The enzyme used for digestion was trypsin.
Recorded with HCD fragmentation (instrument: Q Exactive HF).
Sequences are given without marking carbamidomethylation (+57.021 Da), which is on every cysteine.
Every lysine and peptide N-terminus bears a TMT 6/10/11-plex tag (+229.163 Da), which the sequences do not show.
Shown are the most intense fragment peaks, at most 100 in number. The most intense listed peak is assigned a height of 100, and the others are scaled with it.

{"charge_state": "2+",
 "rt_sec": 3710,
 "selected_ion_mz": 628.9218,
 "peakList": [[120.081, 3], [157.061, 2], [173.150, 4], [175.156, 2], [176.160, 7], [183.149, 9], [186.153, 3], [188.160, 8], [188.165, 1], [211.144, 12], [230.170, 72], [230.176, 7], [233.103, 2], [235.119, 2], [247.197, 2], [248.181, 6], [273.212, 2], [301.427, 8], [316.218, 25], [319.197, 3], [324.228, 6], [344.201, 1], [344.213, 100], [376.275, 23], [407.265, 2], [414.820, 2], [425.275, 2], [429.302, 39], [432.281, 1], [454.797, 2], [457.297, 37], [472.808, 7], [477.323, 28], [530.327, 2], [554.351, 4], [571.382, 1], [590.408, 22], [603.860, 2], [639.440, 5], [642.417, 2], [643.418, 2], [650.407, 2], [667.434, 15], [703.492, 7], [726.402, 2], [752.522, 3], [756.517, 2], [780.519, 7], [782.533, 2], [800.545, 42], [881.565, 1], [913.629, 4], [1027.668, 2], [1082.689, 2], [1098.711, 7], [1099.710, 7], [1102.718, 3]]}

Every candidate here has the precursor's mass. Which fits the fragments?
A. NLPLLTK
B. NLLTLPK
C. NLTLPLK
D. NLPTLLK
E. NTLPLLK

Answer A: NLPLLTK. The number of matched b and y ions is 12 for A, 6 for B, 6 for C, 8 for D and 4 for E.

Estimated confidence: 99%
Annotation: 183.149: internal-LP-CO | 211.144: internal-LP | 230.170: tag ion | 316.218: a1 | 324.228: internal-LPL | 344.213: b1 | 376.275: y1 | 425.275: internal-PLLT | 429.302: a2 | 457.297: b2 | 477.323: y2 | 554.351: b3 | 590.408: y3 | 639.440: a4 | 650.407: b4-NH3 | 667.434: b4 | 703.492: y4 | 752.522: a5 | 780.519: b5 | 782.533: y5-H2O | 800.545: y5 | 881.565: b6 | 913.629: y6